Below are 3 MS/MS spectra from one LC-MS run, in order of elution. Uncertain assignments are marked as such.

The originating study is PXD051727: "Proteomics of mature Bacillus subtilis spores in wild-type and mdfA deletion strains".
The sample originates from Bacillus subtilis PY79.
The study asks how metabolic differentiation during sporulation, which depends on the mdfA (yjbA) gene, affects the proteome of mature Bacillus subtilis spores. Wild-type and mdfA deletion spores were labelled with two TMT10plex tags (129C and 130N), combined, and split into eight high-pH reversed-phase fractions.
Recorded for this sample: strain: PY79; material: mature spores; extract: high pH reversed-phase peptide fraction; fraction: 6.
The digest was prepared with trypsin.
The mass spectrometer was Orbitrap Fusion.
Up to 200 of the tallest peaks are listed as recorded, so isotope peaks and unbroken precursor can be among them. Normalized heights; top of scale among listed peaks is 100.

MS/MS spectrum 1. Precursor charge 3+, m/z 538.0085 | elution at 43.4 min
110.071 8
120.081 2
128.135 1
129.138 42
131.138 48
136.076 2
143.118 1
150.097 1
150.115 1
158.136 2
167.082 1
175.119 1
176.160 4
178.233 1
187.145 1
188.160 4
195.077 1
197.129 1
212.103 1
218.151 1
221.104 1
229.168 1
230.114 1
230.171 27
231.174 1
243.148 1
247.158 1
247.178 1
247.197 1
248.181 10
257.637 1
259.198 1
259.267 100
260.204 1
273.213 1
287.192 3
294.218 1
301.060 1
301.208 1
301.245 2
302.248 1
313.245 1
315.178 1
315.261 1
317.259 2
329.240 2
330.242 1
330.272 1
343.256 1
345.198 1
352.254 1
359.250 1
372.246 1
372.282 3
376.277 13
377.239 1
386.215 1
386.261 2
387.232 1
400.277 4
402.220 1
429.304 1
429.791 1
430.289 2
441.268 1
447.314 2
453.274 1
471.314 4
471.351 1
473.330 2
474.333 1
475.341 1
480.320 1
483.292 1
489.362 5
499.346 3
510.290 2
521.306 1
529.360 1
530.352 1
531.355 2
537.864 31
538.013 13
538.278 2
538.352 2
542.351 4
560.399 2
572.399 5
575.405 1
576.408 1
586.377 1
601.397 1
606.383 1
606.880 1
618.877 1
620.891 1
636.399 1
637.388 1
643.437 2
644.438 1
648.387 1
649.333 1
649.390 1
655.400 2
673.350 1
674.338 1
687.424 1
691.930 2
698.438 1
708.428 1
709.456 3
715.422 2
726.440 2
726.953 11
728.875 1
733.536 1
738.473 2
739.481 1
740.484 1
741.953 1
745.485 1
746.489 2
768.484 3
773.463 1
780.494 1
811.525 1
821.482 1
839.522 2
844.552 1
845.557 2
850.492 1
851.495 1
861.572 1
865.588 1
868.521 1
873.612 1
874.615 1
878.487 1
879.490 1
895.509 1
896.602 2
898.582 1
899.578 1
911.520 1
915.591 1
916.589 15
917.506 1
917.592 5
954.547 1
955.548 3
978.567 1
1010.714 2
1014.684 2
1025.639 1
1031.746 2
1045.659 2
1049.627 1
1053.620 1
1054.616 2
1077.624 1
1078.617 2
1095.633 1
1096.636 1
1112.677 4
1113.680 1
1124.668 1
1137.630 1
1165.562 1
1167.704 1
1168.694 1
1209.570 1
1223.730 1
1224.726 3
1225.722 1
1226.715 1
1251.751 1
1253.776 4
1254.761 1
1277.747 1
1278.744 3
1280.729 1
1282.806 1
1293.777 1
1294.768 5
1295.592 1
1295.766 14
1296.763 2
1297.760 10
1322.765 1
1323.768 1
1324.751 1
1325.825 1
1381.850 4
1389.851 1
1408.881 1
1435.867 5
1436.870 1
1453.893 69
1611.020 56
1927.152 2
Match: [TMT6plex]-GLVSEYK[TMT6plex]K[TMT6plex] isolated at M+1 (90%)
Monoisotopic mass: 1610.0012 Da; Taxon: Bacillus subtilis
Marked peaks: 128.135 is reporter | 129.138 is reporter | 131.138 is reporter | 136.076 is immonium Y | 230.171 is tag ion | 231.174 is tag ion iso1 | 259.198 is a1 | 287.192 is b1 | 359.250 is y1-NH3 | 372.282 is a2 | 376.277 is y1 | 400.277 is b2 | 471.351 is a3 | 499.346 is b3 | 586.377 is b4 | 687.424 is a5 | 715.422 is b5 | 733.536 is y2 | 850.492 is a6 | 851.495 is a6 iso1 | 878.487 is b6 | 879.490 is b6 iso1 | 896.602 is y3 | 1025.639 is y4 | 1112.677 is y5 | 1113.680 is y5 iso1 | 1611.020 is precursor

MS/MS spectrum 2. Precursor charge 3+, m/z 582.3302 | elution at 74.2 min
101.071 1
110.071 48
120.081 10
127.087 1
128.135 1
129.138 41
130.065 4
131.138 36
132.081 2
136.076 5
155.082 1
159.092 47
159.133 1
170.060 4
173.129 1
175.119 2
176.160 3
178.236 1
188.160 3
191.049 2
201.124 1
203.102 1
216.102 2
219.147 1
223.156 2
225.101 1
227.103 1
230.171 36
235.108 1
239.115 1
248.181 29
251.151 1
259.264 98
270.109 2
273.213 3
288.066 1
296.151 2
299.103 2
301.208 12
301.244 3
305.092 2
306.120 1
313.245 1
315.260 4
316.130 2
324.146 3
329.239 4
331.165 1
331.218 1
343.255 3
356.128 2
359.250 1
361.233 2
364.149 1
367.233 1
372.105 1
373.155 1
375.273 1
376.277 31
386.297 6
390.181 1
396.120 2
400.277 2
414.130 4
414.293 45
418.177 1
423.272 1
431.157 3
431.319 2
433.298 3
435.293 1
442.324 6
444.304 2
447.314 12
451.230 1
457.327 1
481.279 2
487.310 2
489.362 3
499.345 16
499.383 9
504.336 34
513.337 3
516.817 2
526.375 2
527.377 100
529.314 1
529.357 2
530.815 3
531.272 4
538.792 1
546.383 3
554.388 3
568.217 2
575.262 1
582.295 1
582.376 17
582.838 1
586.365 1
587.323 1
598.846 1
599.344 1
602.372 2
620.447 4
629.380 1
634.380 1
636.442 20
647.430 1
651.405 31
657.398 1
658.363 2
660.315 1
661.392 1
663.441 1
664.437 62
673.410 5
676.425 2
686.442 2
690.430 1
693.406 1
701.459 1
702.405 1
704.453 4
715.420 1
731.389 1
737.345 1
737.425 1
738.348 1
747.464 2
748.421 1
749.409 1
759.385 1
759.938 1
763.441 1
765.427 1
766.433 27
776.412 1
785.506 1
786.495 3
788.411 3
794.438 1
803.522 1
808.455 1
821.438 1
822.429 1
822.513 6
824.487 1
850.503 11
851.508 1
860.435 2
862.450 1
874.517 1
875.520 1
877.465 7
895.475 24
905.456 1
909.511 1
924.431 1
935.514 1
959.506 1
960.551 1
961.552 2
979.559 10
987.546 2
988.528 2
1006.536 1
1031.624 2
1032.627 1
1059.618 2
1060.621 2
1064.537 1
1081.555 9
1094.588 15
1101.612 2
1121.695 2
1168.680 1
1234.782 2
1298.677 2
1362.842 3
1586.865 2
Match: [TMT6plex]-ALLHWEDFGAK[TMT6plex] (99%)
Monoisotopic mass: 1743.9714 Da; Taxon: Bacillus subtilis
Marked peaks: 110.071 is immonium H | 120.081 is immonium F | 128.135 is reporter | 129.138 is reporter | 131.138 is reporter | 159.092 is immonium W | 223.156 is internal-LH-CO | 230.171 is tag ion | 251.151 is internal-LH | 273.213 is a1 | 296.151 is internal-HW-CO | 301.208 is b1 | 316.130 is internal-WE | 324.146 is internal-HW | 359.250 is y1-NH3 | 376.277 is y1 | 386.297 is a2 | 414.293 is b2 | 431.157 is internal-WED | 447.314 is y2 | 481.279 is b6-H2O^2 | 487.310 is y3-NH3 | 499.383 is a3 | 504.336 is y3 | 527.377 is b3 | 538.792 is b7-H2O^2 | 568.217 is internal-HWED | 634.380 is y4-NH3 | 636.442 is a4 | 651.405 is y4 | 664.437 is b4 | 748.421 is y5-H2O | 749.409 is y5-NH3 | 766.433 is y5 | 877.465 is y6-H2O | 895.475 is y6 | 961.552 is b6-H2O | 979.559 is b6 | 1064.537 is y7-NH3 | 1081.555 is y7 | 1094.588 is b7 | 1298.677 is b9

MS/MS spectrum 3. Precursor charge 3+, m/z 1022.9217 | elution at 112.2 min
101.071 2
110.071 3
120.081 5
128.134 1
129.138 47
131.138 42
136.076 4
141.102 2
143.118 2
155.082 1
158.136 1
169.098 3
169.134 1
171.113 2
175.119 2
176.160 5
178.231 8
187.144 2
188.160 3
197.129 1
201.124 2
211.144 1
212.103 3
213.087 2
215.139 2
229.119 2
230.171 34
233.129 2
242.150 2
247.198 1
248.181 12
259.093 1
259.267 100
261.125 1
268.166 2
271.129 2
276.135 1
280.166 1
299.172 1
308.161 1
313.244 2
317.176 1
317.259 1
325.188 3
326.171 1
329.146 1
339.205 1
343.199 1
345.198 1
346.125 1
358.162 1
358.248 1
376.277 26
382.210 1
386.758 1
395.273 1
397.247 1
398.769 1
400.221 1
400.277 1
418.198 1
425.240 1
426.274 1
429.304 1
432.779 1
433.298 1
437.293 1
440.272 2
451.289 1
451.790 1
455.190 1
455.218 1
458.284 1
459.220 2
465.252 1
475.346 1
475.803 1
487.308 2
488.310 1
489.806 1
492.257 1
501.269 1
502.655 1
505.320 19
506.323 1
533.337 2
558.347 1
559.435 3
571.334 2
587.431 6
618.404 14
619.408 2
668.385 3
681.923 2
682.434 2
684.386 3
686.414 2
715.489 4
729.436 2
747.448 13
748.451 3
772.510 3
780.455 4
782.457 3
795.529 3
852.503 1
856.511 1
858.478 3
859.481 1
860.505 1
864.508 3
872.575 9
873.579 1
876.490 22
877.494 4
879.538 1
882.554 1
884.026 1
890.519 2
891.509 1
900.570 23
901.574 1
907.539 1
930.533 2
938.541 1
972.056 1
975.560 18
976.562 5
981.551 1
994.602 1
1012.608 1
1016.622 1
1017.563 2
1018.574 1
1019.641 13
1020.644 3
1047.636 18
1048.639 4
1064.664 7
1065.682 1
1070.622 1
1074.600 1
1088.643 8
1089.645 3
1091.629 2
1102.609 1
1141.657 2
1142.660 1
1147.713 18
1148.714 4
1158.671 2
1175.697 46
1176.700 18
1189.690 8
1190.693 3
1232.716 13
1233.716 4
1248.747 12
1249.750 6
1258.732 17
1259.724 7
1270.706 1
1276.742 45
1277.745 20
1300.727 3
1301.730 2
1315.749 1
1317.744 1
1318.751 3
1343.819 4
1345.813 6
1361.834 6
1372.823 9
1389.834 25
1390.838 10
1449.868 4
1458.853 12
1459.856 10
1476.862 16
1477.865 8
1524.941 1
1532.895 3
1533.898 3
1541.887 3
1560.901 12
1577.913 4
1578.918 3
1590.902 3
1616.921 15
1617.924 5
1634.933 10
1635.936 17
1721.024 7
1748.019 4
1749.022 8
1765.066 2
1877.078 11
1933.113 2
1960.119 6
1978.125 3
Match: [TMT6plex]-K[TMT6plex]QGQFQTLSTGLQTLVEEIEK[TMT6plex] isolated at M+2 (50%) / [TMT6plex]-K[TMT6plex]QGQFQTLSTGLQ[Deamidated]TLVEEIEK[TMT6plex] isolated at M+1 (50%)
Taxon: Bacillus subtilis
Marked peaks (first sequence): 101.071 is immonium Q | 120.081 is immonium F | 128.134 is reporter | 129.138 is reporter | 131.138 is reporter | 143.118 is internal-GL-CO | 171.113 is internal-GL | 187.144 is internal-TL-CO | 197.129 is internal-TL-H2O | 201.124 is internal-LS | 215.139 is internal-TL | 229.119 is internal-VE | 230.171 is tag ion | 242.150 is internal-LQ | 259.093 is internal-EE | 276.135 is internal-QF | 299.172 is internal-GLQ | 325.188 is internal-QTL-H2O | 343.199 is internal-QTL | 358.162 is internal-VEE | 358.248 is b2^2 | 376.277 is y1 | 386.758 is b3^2 | 400.221 is internal-TGLQ | 487.308 is y2-H2O | 488.310 is y2-H2O iso1 | 505.320 is y2 | 506.323 is y2 iso1 | 559.435 is a1 | 587.431 is b1 | 618.404 is y3 | 619.408 is y3 iso1 | 686.414 is b8-H2O^2 | 715.489 is b2 | 729.436 is y4-H2O | 747.448 is y4 | 748.451 is y4 iso1 | 772.510 is b3 | 780.455 is b10-H2O^2 | 858.478 is y5-H2O | 859.481 is y5-H2O iso1 | 872.575 is a4 | 873.579 is a4 iso1 | 876.490 is y5 | 877.494 is y5 iso1 | 882.554 is b4-H2O | 900.570 is b4 | 901.574 is b4 iso1 | 938.541 is b13^2 | 975.560 is y6 | 976.562 is y6 iso1 | 1019.641 is a5 | 1020.644 is a5 iso1 | 1047.636 is b5 | 1048.639 is b5 iso1 | 1088.643 is y7 | 1089.645 is y7 iso1 | 1158.671 is b6-NH3 | 1175.697 is b6 | 1176.700 is b6 iso1 | 1189.690 is y8 | 1190.693 is y8 iso1 | 1248.747 is a7 | 1249.750 is a7 iso1 | 1258.732 is b7-H2O | 1276.742 is b7 | 1277.745 is b7 iso1 | 1300.727 is y9-NH3 | 1301.730 is y9-NH3 iso1 | 1317.744 is y9 | 1318.751 is y9 iso1 | 1361.834 is a8 | 1389.834 is b8 | 1390.838 is b8 iso1 | 1458.853 is b9-H2O | 1459.856 is b9-H2O iso1 | 1476.862 is b9 | 1477.865 is b9 iso1 | 1577.913 is b10 | 1578.918 is b10 iso1 | 1616.921 is b11-H2O | 1617.924 is b11-H2O iso1 | 1634.933 is b11 | 1635.936 is b11 iso1 | 1748.019 is b12 | 1749.022 is b12 iso1